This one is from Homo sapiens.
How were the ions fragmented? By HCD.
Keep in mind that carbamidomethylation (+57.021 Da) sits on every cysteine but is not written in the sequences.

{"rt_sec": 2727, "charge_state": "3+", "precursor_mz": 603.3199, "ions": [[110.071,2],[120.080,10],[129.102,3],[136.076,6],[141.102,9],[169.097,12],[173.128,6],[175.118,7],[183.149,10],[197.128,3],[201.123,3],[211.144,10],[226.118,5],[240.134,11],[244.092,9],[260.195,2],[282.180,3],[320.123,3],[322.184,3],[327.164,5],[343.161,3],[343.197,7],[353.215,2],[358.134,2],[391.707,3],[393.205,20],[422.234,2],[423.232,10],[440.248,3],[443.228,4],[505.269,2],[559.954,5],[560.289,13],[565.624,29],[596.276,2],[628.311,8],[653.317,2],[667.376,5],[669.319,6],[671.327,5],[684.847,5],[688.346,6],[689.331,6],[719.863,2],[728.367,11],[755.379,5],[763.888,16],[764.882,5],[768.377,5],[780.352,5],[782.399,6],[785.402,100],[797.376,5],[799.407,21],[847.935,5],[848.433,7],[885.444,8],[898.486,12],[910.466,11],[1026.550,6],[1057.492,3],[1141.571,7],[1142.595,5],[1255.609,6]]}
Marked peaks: [(175.118, "y1"), (322.184, "y2"), (423.232, "y3"), (560.289, "y4"), (688.346, "y5"), (785.402, "y6"), (393.205, "y6++"), (898.486, "y7"), (1026.550, "y8"), (1141.571, "y9"), (1255.609, "y10"), (628.311, "y10++"), (684.847, "y11++"), (728.367, "y12++"), (763.888, "y13++"), (799.407, "y14++"), (847.935, "y15++"), (565.624, "y15+++"), (211.144, "b2"), (282.180, "b3"), (353.215, "b4"), (440.248, "b5"), (667.376, "b7"), (782.399, "b8"), (910.466, "b9"), (671.327, "y5-NH3"), (768.377, "y6-NH3"), (505.269, "y8-NH3++"), (719.863, "y12-NH3++"), (755.379, "y13-NH3++"), (422.234, "b5-H2O"), (183.149, "a2"), (141.102, "internal PA-CO"), (169.097, "internal PA"), (173.128, "internal SL-CO"), (201.123, "internal SL"), (226.118, "internal PQ"), (240.134, "internal PAA"), (244.092, "internal DQ"), (327.164, "internal PAAS"), (343.161, "internal LND"), (343.197, "internal AASL"), (358.134, "internal NDQ"), (110.071, "imm H"), (120.080, "imm F"), (848.433, "y15++ M+1")]
Possible identities:
1. LPAASLNDQLPQHTFR, confident
Modifications: none
Theoretical neutral mass: 1806.9377 Da
Mass error: +0.1 ppm
Share of listed intensity explained: 86%
Cleavages seen: 15 of 15
Precursor neutral mass: 1806.938 Da